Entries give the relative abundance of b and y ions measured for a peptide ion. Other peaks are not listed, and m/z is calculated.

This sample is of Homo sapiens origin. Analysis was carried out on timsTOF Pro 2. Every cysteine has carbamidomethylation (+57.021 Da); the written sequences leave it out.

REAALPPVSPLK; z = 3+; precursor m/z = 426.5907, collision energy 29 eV
m=357.250;h=66 y3
m=428.225;h=58 b4
m=541.309;h=100 b5
m=640.403;h=83 y6
m=737.456;h=50 y7

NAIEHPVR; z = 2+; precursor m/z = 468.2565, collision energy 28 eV
m=299.171;h=54 b3
m=371.240;h=49 y3
m=508.299;h=62 y4
m=565.273;h=58 b5
m=637.342;h=53 y5
m=750.426;h=73 y6
m=761.394;h=34 b7
m=821.463;h=100 y7

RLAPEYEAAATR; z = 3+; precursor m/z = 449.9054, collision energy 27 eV
m=276.167;h=60 y2
m=341.230;h=43 b3
m=347.204;h=46 y3
m=418.241;h=44 y4
m=489.278;h=54 y5
m=501.256;h=34 b9(2+)
m=567.325;h=100 b5
m=618.321;h=41 y6
m=730.388;h=57 b6
m=781.384;h=19 y7
m=859.431;h=26 b7
m=930.468;h=24 b8

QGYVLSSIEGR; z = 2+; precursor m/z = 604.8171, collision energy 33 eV
m=349.151;h=59 b3
m=361.183;h=23 y3
m=448.219;h=43 b4
m=474.267;h=21 y4
m=561.299;h=48 y5
m=561.303;h=36 b5
m=648.331;h=100 y6
m=648.335;h=57 b6
m=761.415;h=93 y7
m=860.484;h=31 y8
m=1023.547;h=35 y9
m=1034.515;h=44 b10
m=1080.568;h=58 y10

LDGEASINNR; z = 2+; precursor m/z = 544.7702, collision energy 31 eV
m=229.118;h=26 b2
m=403.205;h=28 y3
m=415.182;h=21 b4
m=486.219;h=20 b5
m=516.289;h=26 y4
m=603.321;h=79 y5
m=674.358;h=100 y6
m=686.336;h=21 b7
m=803.401;h=16 y7
m=860.422;h=38 y8
m=975.449;h=54 y9

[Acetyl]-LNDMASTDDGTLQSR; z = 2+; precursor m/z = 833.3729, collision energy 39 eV
m=661.363;h=91 y6
m=674.281;h=91 b6
m=776.390;h=49 y7
m=992.464;h=100 y9
m=1079.496;h=82 y10

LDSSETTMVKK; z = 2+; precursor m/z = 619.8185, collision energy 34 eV
m=229.118;h=83 b2
m=316.150;h=98 b3
m=374.276;h=47 y3
m=505.317;h=44 y4
m=606.364;h=58 y5
m=707.412;h=74 y6
m=836.455;h=52 y7
m=923.487;h=33 y8
m=1010.519;h=100 y9
m=1125.546;h=48 y10

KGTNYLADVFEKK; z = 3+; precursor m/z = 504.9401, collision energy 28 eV
m=275.208;h=41 y2
m=383.211;h=58 y6(2+)
m=401.214;h=62 b4
m=404.250;h=41 y3
m=418.729;h=42 y7(2+)
m=475.271;h=7 y8(2+)
m=551.319;h=46 y4
m=556.803;h=46 y9(2+)
m=564.278;h=100 b5
m=650.387;h=46 y5
m=677.362;h=15 b6
m=692.859;h=52 y12(2+)
m=748.399;h=36 b7
m=765.414;h=18 y6
m=836.451;h=22 y7
m=863.426;h=42 b8
m=962.494;h=19 b9
m=1109.563;h=31 b10

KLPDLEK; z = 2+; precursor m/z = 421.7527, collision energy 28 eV
m=242.186;h=38 b2
m=389.239;h=36 y3
m=454.266;h=22 b4
m=504.266;h=41 y4
m=567.350;h=29 b5
m=601.319;h=100 y5
m=696.393;h=17 b6
m=714.403;h=50 y6

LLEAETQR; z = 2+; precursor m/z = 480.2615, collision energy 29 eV
m=227.175;h=82 b2
m=303.178;h=47 y2
m=356.218;h=47 b3
m=404.225;h=19 y3
m=427.255;h=54 b4
m=533.268;h=54 y4
m=604.305;h=66 y5
m=733.348;h=100 y6
m=846.432;h=71 y7

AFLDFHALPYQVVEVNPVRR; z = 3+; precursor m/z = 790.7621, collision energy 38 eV
m=332.197;h=43 b3
m=370.730;h=73 y6(2+)
m=447.224;h=35 b4
m=527.341;h=55 y4
m=594.292;h=43 b5
m=641.384;h=35 y5
m=701.861;h=73 b12(2+)
m=728.407;h=35 y12(2+)
m=731.351;h=43 b6
m=784.949;h=55 y13(2+)
m=802.388;h=28 b7
m=820.468;h=87 y14(2+)
m=869.495;h=48 y7
m=888.997;h=41 y15(2+)
m=915.472;h=76 b8
m=922.473;h=10 b16(2+)
m=962.531;h=49 y16(2+)
m=1020.045;h=46 y17(2+)
m=1020.533;h=100 b18(2+)
m=1067.632;h=44 y9
m=1076.587;h=32 y18(2+)
m=1455.807;h=41 y12
m=1501.784;h=51 b13

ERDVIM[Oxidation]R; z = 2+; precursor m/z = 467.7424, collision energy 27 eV
m=401.178;h=100 b3
m=435.238;h=83 y3
m=534.307;h=33 y4
m=613.330;h=61 b5
m=649.334;h=33 y5
m=760.366;h=20 b6

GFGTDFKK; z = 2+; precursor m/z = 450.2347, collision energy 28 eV
m=275.208;h=40 y2
m=422.276;h=30 y3
m=537.303;h=23 y4
m=638.351;h=47 y5
m=695.372;h=100 y6
m=842.441;h=30 y7